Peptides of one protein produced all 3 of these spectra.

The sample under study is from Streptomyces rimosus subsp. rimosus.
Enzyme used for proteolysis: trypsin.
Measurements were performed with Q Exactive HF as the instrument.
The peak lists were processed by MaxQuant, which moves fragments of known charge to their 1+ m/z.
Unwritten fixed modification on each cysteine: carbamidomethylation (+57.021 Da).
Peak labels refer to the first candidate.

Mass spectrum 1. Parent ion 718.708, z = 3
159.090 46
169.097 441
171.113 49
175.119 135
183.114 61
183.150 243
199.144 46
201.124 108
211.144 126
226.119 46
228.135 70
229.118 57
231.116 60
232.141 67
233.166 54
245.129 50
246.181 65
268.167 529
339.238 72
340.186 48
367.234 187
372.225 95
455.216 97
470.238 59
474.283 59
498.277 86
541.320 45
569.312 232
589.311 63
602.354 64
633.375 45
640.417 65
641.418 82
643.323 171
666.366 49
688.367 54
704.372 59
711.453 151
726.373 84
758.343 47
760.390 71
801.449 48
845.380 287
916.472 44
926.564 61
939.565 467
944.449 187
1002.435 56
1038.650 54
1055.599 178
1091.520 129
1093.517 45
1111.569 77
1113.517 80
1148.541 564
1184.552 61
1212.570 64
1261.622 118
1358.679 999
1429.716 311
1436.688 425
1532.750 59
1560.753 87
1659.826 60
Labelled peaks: 228.14 = b(3), 246.18 = y(2), 268.17 = VPA internal, 367.23 = VPAV internal, 498.28 = PAVVM internal, 569.31 = PAVVMA internal, 643.32 = y(5), 758.34 = y(6), 845.38 = y(7), 944.45 = y(8), 1091.52 = y(9), 1148.54 = y(10), 1261.62 = y(11), 1358.68 = y(12), 1429.72 = y(13), 1560.75 = y(14), 1659.83 = y(15)
Peptide call: AGVPAVVMAPIGFVSDHMEVK
Match confidence: very strong, 99%
Other candidates: none in contention

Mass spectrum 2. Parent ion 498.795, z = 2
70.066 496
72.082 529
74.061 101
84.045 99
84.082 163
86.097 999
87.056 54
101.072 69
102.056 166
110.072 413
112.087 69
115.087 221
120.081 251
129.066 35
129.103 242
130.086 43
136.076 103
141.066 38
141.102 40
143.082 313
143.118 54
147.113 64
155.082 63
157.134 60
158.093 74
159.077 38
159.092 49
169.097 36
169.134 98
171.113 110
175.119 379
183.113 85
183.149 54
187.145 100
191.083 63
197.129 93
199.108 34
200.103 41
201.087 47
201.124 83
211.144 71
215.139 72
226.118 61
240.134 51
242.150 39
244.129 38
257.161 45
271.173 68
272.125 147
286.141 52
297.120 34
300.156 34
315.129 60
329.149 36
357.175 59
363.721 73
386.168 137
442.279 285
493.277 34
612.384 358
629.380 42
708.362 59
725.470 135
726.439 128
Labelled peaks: 70.07 = imm. P, 72.08 = imm. V, 84.05 = imm. E-H2O, 86.10 = imm. L/I, 102.06 = imm. E, 112.09 = imm. R-NH3, 115.09 = a(2), 143.08 = b(2), 143.12 = LG-CO internal, 158.09 = y(1)-NH3, 169.13 = PV-CO internal, 171.11 = LG internal, 175.12 = y(1), 183.15 = LP-CO internal, 197.13 = PV internal, 201.09 = AE internal, 211.14 = LP internal, 244.13 = a(3), 272.13 = b(3), 300.16 = ELG internal, 442.28 = y(4), 612.38 = y(6), 725.47 = y(7)
Peptide call: AAELGLPVAR
Match confidence: very strong, 99%
Other candidates: none in contention

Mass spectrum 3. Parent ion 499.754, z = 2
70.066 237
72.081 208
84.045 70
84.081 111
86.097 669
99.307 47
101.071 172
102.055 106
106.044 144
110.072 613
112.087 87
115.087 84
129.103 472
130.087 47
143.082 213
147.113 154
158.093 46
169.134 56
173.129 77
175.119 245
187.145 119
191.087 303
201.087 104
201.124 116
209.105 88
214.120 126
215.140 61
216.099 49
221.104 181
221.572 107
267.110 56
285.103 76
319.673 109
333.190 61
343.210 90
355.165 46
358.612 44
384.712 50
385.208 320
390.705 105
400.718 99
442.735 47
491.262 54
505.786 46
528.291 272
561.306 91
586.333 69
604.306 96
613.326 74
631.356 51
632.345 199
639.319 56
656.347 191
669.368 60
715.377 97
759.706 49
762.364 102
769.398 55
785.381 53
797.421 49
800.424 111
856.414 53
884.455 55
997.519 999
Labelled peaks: 70.07 = imm. P, 84.05 = imm. E-H2O, 101.07 = imm. Q, 102.06 = imm. E, 112.09 = imm. R-NH3, 115.09 = a(2), 143.08 = b(2), 158.09 = y(1)-NH3, 175.12 = y(1), 214.12 = b(3), 343.21 = y(3), 528.29 = y(6), 639.32 = y(7)-NH3, 656.35 = y(7), 785.38 = y(8)
Peptide call: AAAEQGGAPAR
Match confidence: very strong, 99%
Other candidates: none in contention

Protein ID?
Coproporphyrin III ferrochelatase (hemH, A0ABY3YYA2).

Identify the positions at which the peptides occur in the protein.
AGVPAVVMAPIGFVSDHMEVK (280-300), AAELGLPVAR (311-320), AAAEQGGAPAR (342-352).

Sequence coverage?
In residues: 42 of 393, or 11%.